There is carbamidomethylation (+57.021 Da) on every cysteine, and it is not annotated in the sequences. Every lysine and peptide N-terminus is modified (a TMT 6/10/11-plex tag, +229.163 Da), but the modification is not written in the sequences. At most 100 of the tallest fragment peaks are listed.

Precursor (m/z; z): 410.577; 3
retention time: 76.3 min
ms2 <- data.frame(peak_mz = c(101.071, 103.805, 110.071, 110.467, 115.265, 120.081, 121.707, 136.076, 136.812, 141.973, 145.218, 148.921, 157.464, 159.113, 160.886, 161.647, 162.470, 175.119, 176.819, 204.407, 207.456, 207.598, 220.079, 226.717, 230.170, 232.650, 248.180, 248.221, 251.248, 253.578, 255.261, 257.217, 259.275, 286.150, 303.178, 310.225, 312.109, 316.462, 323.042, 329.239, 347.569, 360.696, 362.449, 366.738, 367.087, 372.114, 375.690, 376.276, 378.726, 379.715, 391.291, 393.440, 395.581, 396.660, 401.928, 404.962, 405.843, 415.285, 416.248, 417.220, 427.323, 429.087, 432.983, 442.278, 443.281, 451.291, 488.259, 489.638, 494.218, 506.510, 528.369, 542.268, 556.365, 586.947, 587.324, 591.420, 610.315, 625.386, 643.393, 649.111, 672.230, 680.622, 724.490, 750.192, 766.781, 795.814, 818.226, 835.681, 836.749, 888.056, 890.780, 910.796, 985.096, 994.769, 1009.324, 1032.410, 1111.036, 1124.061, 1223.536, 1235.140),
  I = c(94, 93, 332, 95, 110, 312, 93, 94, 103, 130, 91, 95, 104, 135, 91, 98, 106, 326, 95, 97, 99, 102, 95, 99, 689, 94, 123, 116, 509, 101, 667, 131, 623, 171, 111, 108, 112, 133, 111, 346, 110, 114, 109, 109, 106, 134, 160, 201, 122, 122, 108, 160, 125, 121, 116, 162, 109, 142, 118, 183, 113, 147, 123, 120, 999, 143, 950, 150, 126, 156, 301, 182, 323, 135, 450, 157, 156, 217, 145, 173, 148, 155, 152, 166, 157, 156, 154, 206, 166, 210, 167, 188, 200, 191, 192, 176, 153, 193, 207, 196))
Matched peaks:
101.071 → imm(Q)
175.119 → y1
230.170 → cleaved tag
286.150 → y2-NH3
303.178 → y2
329.239 → b1
415.285 → a2
417.220 → y3
443.281 → b2
488.259 → y4
528.369 → a3
556.365 → b3
587.324 → y5
625.386 → b4-H2O
643.393 → b4
Interpretation: VNISVANQR
Estimated probability: 0.99
Modifications: only the fixed ones; Calculated monoisotopic mass: 1228.7091 Da; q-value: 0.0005; Protein: Heterogeneous nuclear ribonucleoprotein R (MGAL_10B033442, A0A8B6EPK5); Neutral mass: 1228.709 Da; Order not shown by the fragments: none

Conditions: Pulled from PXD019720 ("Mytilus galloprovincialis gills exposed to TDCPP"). In terms of species, the sample is from Mytilus galloprovincialis. Sample conditions: run type: fraction series; material: gills; mixed conditions: control, solvent control (acetone) and TDCPP 10 µg/L at 7 and 28 days; extract: high pH reversed-phase peptide fraction; fraction: fraction 6. The protein sample was treated with trypsin for digestion. Mass spectrometer: LTQ Orbitrap Elite.